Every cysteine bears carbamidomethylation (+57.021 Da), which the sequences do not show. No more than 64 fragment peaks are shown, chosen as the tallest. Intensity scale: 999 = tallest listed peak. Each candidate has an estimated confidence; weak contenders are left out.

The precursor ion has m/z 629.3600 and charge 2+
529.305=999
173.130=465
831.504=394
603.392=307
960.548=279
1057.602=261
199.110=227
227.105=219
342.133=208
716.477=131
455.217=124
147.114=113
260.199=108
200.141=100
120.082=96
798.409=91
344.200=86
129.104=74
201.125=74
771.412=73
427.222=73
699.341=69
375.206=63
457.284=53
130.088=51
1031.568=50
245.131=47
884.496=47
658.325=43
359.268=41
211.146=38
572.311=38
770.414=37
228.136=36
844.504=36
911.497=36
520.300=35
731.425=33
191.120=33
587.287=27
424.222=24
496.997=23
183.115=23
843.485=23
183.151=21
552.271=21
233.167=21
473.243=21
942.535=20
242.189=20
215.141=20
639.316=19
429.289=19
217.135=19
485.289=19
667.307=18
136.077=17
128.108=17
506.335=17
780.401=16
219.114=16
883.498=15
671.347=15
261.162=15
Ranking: {"SIPEDLPFVLK": "low", "SIPEDIPFVLK": "low"}
I/L variants: identical fragment masses.
Neutral mass: 1256.705 Da
Ion assignments (top candidate): [(120.082, "F immonium"), (129.104, "y1-H2O"), (130.088, "y1-NH3"), (147.114, "y1"), (173.130, "a2"), (183.115, "b2-H2O"), (183.151, "int IP-CO"), (199.110, "int PE-CO"), (201.125, "b2"), (211.146, "int IP"), (217.135, "int PF-CO"), (227.105, "int PE"), (242.189, "y2-H2O"), (245.131, "int PF"), (260.199, "y2"), (342.133, "int PED"), (344.200, "int PFV"), (359.268, "y3"), (427.222, "b4"), (455.217, "int IPED"), (457.284, "int LPFV"), (473.243, "int DLPF"), (506.335, "y4"), (520.300, "y9-H2O++"), (529.305, "y9++"), (552.271, "int PEDLP"), (603.392, "y5"), (699.341, "int PEDLPF"), (716.477, "y6"), (831.504, "y7"), (942.535, "y8-H2O"), (960.548, "y8"), (1057.602, "y9")]

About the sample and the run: Sample origin: Homo sapiens. Spectra were acquired by HCD fragmentation.